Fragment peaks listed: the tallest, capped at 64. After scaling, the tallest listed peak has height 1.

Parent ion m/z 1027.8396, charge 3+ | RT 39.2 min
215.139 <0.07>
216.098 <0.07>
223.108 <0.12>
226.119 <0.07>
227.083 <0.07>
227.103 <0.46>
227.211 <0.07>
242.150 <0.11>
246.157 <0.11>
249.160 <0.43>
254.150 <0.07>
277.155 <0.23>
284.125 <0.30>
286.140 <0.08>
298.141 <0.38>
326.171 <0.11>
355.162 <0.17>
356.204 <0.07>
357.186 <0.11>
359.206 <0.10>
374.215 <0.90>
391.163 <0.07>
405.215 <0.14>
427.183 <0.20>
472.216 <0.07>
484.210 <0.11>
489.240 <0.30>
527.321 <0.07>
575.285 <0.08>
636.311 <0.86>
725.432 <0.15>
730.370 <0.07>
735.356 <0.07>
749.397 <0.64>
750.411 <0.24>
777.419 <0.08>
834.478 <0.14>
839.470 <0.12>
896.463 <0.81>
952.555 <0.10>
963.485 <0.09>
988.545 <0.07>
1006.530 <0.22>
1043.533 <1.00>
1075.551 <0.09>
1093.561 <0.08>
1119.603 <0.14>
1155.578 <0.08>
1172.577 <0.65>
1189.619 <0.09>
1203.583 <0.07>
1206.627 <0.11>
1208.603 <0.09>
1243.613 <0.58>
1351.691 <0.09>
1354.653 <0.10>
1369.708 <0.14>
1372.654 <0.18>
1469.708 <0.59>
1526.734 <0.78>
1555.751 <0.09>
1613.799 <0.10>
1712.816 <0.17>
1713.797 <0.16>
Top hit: YLQSTKLGDISYWGPEAEFFIFDQAR (firm, 99%)
Modified residues: none
Mass error: +1.6 ppm
Bond coverage: 19 of 25
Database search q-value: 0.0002
Measured neutral mass: 3080.497 Da
Labelled peaks:
ion	m/z
QS internal	216.098
PE internal	227.103
LQ internal	242.150
y2	246.157
a2	249.160
b2	277.155
GPE internal	284.125
LGD internal	286.140
PEA internal	298.141
GPEA internal	355.162
y3-H2O	356.204
y3-NH3	357.186
y3	374.215
FDQ internal	391.163
b3	405.215
PEAE internal	427.183
y4-NH3	472.216
y4	489.240
b5-H2O	575.285
y5	636.311
y12++	735.356
y6	749.397
b7	834.478
y7	896.463
b9	1006.530
y8	1043.533
b10	1119.603
y9	1172.577
b11-NH3	1189.619
b11	1206.627
y10	1243.613
b12-H2O	1351.691
b23++	1354.653
b12	1369.708
y11	1372.654
y12	1469.708
y13	1526.734
y14	1712.816

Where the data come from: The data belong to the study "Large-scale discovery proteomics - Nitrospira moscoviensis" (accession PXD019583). Sample from Nitrospira moscoviensis. Conditions of this sample: strain: M-1; genome: NZ_CP011801.1; material: cells; medium: NOB mineral salts medium with nitrite; setting: membrane bioreactor, steady state; extract: membrane protein fraction (DDM solubilised). The digest was prepared with trypsin. The experiment used Q Exactive as its mass spectrometer.